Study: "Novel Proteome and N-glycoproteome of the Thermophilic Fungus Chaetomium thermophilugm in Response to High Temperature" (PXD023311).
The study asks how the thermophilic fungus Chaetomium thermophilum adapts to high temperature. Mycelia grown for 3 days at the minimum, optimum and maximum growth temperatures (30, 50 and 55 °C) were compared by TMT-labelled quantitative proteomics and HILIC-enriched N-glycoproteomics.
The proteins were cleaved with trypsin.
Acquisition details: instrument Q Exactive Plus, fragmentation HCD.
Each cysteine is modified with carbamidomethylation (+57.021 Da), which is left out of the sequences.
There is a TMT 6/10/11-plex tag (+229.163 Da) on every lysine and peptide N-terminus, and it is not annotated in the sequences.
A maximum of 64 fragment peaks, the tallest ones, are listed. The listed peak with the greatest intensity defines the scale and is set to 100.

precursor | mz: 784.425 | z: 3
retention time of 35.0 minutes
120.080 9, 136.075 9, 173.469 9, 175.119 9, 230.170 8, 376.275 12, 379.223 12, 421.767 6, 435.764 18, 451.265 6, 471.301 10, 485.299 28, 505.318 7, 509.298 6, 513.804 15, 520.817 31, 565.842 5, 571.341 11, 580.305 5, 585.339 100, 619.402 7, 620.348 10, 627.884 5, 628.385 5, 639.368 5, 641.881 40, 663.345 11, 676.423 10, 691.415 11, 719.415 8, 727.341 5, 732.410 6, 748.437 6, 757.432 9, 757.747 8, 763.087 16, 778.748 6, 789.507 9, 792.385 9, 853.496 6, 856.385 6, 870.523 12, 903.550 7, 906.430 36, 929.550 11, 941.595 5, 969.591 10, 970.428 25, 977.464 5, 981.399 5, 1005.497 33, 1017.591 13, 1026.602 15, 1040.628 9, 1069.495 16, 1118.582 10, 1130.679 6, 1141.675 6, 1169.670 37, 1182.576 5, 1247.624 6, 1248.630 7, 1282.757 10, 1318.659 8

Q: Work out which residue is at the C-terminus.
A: The residue is arginine (R).

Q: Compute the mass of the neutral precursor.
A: Neutral mass: 2350.253 Da; formula: (m/z − 1.00728) × 3.

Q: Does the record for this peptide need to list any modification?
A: Yes. To be listed: oxidation on M13.

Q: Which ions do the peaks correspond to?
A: y1 (175.119) | y3 (451.265) | y4 (580.305) | y5 (727.341) | y6 (856.385) | y7 (970.428) | y8 (1069.495) | y9 (1182.576) | b4 (757.432) | b4(2+) (379.223) | b5 (870.523) | b5(2+) (435.764) | b6 (969.591) | b6(2+) (485.299) | b7 (1040.628) | b7(2+) (520.817) | b8 (1169.670) | b8(2+) (585.339) | b9 (1282.757) | b9(2+) (641.881) | b10(2+) (691.415) | b11(2+) (748.437) | y5-CH4SO (663.345) | y6-CH4SO (792.385) | y7-CH4SO (906.430) | y8-CH4SO (1005.497) | y9-CH4SO (1118.582) | y10-CH4SO (1247.624) | y11-CH4SO (1318.659) | b5-NH3 (853.496) | a6 (941.595) | a8 (1141.675) | prec-CH4SO(3+) (763.087) | prec-NH3(3+) (778.748) | immonium Y (136.075) | tag ion (230.170) | y10-CH4SO isotope (1248.630)

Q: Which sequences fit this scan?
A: RIEELVAEIVNEM(+15.99)EYLR [90%]

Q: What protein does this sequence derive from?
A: GOLD domain-containing protein (CTHT_0051870, G0SDI1, Chaetomium thermophilum), residues 154 to 170.